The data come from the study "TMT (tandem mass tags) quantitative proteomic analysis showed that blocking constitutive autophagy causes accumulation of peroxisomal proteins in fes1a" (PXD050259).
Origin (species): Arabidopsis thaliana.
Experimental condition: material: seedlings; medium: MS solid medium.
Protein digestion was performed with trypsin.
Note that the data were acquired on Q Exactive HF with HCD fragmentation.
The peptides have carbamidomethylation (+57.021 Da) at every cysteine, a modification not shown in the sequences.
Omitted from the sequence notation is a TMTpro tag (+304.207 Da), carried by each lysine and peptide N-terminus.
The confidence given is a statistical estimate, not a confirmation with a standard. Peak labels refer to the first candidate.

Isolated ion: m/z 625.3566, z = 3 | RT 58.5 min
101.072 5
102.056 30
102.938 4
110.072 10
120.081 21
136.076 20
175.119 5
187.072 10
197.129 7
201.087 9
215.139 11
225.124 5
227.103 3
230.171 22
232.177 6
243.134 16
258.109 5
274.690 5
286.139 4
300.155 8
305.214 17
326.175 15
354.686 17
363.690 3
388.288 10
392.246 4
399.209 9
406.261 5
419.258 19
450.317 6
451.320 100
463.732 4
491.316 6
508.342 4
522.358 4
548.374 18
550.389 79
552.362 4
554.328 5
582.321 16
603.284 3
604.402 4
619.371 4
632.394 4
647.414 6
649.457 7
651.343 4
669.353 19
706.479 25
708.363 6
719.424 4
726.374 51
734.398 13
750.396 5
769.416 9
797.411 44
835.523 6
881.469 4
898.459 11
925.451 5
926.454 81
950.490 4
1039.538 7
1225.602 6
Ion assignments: imm. E at 102.056 | imm. Y at 136.076 | internal-EG at 187.072 | internal-AE at 201.087 | internal-EL-CO at 215.139 | internal-EL-H2O at 225.124 | internal-EL at 243.134 | internal-GAE at 258.109 | internal-EGV at 286.139 | internal-LEG at 300.155 | tag ion at 305.214 | b(1)+ at 419.258 | y(1)+ at 451.320 | y(2)+ at 550.389 | a(2)+ at 554.328 | b(2)+ at 582.321 | y(3)+ at 649.457 | b(3)-H2O+ at 651.343 | b(3)+ at 669.353 | y(4)+ at 706.479 | b(4)-H2O+ at 708.363 | b(4)+ at 726.374 | a(5)+ at 769.416 | b(5)+ at 797.411 | y(5)+ at 835.523 | a(6)+ at 898.459 | b(6)+ at 926.454 | b(7)+ at 1039.538 | b(9)+ at 1225.602
Leading candidate: NYSGAELEGVVK
Reliability: high
PTMs: only the fixed ones
Formula: C71[13C]14H138N16[15N]4O26
Calculated mass: 1873.0442 Da
Share of listed intensity explained: 71%
Bond coverage: 11 of 11